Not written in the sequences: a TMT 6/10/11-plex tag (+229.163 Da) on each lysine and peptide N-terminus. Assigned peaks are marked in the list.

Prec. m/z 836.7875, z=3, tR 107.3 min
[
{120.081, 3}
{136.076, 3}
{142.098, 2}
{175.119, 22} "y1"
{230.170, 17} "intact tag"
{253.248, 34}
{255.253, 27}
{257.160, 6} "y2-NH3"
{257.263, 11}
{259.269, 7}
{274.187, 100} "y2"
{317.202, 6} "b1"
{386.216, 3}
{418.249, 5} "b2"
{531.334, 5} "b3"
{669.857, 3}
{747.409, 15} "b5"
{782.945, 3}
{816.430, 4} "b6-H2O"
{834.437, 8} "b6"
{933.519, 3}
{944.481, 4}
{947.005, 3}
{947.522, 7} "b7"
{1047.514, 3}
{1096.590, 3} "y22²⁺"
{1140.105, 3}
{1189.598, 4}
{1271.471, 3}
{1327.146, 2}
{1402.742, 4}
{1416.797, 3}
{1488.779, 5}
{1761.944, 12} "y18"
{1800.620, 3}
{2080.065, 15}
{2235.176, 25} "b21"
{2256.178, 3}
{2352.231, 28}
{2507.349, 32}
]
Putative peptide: STLTDSLVAAAGIIAQEVAGDVR plus a sodium ion in place of a proton (+21.982 Da), site not determined
Probability: 0.40
Measured neutral mass: 2507.341 Da

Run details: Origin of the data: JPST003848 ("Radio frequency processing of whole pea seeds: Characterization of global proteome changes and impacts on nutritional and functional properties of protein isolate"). This sample is of Lathyrus oleraceus subsp. oleraceus origin. The sample: material: seed protein isolate. Digest: trypsin. What were the spectra measured on? Q Exactive.